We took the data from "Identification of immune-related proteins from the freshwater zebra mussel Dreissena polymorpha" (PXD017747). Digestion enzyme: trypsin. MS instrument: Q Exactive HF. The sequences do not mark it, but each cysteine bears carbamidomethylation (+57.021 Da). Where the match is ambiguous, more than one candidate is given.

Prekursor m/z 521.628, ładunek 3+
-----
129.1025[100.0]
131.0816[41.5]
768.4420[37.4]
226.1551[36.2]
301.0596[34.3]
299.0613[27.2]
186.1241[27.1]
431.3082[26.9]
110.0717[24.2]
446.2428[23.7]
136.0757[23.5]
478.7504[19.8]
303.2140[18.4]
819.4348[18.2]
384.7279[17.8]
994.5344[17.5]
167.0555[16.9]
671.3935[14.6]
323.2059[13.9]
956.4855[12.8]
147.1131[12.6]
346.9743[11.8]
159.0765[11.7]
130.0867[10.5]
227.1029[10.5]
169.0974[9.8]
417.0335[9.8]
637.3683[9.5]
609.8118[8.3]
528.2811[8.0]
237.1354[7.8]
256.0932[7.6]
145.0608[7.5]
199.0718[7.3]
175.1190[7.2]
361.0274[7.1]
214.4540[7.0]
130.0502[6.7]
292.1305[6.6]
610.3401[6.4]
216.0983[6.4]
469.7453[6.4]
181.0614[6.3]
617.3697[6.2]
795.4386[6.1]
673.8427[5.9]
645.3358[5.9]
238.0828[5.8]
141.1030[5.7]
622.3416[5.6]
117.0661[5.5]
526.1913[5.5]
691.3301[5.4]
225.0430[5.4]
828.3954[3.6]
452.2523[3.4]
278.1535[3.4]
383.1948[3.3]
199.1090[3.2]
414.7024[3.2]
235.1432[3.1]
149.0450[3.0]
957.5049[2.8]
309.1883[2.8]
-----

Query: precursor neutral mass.
The expression (m/z − 1.00728) × 3 evaluates to 1561.862 Da.

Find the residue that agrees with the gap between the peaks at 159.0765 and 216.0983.
A difference of 57.0218 is observed; it matches glycine (G), residue mass 57.0215.

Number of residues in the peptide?
The peptide has 15 residues.

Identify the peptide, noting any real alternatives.
SAGKPKPEPPKPAMK
Chance of being right: 0.99
Close rivals: n/a

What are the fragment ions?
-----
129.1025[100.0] y1-H2O+
131.0816[41.5] a2+
768.4420[37.4] y7+
226.1551[36.2] ?
301.0596[34.3] ?
299.0613[27.2] ?
186.1241[27.1] ?
431.3082[26.9] ?
110.0717[24.2] ?
446.2428[23.7] y4+
136.0757[23.5] ?
478.7504[19.8] ?
303.2140[18.4] ?
819.4348[18.2] ?
384.7279[17.8] y7++
994.5344[17.5] y9+
167.0555[16.9] ?
671.3935[14.6] y6+
323.2059[13.9] int PKP
956.4855[12.8] ?
147.1131[12.6] y1+
346.9743[11.8] ?
159.0765[11.7] b2+
130.0867[10.5] y1-NH3+
227.1029[10.5] ?
169.0974[9.8] ?
417.0335[9.8] ?
637.3683[9.5] ?
609.8118[8.3] ?
528.2811[8.0] ?
237.1354[7.8] ?
256.0932[7.6] ?
145.0608[7.5] ?
199.0718[7.3] ?
175.1190[7.2] ?
361.0274[7.1] ?
214.4540[7.0] ?
130.0502[6.7] ?
292.1305[6.6] ?
610.3401[6.4] y11++
216.0983[6.4] b3+
469.7453[6.4] ?
181.0614[6.3] ?
617.3697[6.2] ?
795.4386[6.1] b8+
673.8427[5.9] ?
645.3358[5.9] ?
238.0828[5.8] ?
141.1030[5.7] ?
622.3416[5.6] int PPKPAM
117.0661[5.5] ?
526.1913[5.5] ?
691.3301[5.4] ?
225.0430[5.4] ?
828.3954[3.6] ?
452.2523[3.4] int PKPE
278.1535[3.4] y2+
383.1948[3.3] ?
199.1090[3.2] ?
414.7024[3.2] ?
235.1432[3.1] ?
149.0450[3.0] ?
957.5049[2.8] ?
309.1883[2.8] ?
-----

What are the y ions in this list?
y1, y2, y4, y6, y7, y9 and y11.

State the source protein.
Uncharacterized protein (DPMN_130614, A0A9D4HBB2), residues 145 to 159.

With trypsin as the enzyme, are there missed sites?
None.